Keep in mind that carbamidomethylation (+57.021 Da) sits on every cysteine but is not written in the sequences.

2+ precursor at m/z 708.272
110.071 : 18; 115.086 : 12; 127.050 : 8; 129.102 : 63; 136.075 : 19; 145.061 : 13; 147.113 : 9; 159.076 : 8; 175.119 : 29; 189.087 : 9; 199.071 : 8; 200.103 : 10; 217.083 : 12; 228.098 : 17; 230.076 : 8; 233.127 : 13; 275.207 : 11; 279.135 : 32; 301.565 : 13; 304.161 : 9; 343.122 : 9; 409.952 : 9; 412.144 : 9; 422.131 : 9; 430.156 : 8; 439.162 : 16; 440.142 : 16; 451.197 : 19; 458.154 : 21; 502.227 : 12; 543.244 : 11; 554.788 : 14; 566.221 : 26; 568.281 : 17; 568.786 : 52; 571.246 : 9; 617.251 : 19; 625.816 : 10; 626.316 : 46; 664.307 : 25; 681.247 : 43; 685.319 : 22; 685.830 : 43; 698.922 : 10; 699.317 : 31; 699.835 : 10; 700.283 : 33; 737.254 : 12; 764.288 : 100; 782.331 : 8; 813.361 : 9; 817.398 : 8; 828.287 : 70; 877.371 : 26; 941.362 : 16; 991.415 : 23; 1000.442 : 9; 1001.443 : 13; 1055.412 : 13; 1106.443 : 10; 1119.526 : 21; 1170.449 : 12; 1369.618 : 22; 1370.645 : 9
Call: GSTDNIM(ox)DDM(ox)ER (almost certain, 99%)
Modifications: oxidation on M7 and oxidation on M10; Theoretical neutral mass: 1414.5341 Da; Bond coverage: 10 of 11; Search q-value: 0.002; Residues whose order the peaks leave open: G1-S2
Assignments: 127.050 = b2-H2O, 145.061 = b2, 175.119 = y1, 228.098 = b3-H2O, 304.161 = y2, 343.122 = b4-H2O, 451.197 = y3, 458.154 = b5-NH3, 502.227 = y4-CH4SO, 566.221 = y4, 617.251 = y5-CH4SO, 681.247 = y5, 764.288 = y6-CH4SO, 828.287 = y6, 877.371 = y7-CH4SO, 941.362 = y7, 991.415 = y8-CH4SO, 1055.412 = y8, 1106.443 = y9-CH4SO, 1170.449 = y9

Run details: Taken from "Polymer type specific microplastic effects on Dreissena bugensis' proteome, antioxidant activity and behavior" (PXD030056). The analysed material came from Dreissena rostriformis bugensis. Experimental condition: material: digestive gland. For digestion, trypsin was used. The spectra were recorded on Q Exactive HF-X.